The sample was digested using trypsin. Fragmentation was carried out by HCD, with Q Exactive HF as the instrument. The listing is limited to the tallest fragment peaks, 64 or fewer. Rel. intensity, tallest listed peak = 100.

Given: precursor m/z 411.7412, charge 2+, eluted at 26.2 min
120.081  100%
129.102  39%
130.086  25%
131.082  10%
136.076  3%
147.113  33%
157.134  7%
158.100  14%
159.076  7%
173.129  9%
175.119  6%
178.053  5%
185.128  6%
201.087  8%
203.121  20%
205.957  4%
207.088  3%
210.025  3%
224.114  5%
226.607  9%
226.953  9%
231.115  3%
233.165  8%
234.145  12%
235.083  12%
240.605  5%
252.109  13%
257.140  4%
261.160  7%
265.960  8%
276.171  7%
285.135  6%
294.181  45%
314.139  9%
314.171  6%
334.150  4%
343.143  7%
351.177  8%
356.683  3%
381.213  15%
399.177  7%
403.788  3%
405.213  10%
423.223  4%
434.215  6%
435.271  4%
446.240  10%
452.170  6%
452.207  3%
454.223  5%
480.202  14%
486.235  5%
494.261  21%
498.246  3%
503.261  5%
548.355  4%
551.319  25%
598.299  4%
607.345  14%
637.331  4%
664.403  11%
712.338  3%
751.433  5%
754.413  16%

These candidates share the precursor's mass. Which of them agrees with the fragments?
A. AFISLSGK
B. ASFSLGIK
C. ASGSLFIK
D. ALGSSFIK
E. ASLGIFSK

E, i.e. ASLGIFSK. Count of matched b and y ions: 2 for A, 4 for B, 4 for C, 3 for D and 7 for E.

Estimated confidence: confident
Peak annotations: {"120.08": "imm(F)", "129.10": "y1-H2O", "147.11": "y1", "551.32": "y5", "130.09": "y1-NH3", "381.21": "y3", "234.15": "y2", "664.40": "y6", "131.08": "a2", "405.21": "GIFS internal", "159.08": "b2", "751.43": "y7"}
Likely co-fragmented peptide: MVNHFIAEFK/3 at m/z 412.55, with b2 231.12, y2 294.18, y3 423.22, y4 494.26, y5 607.35, y6 754.41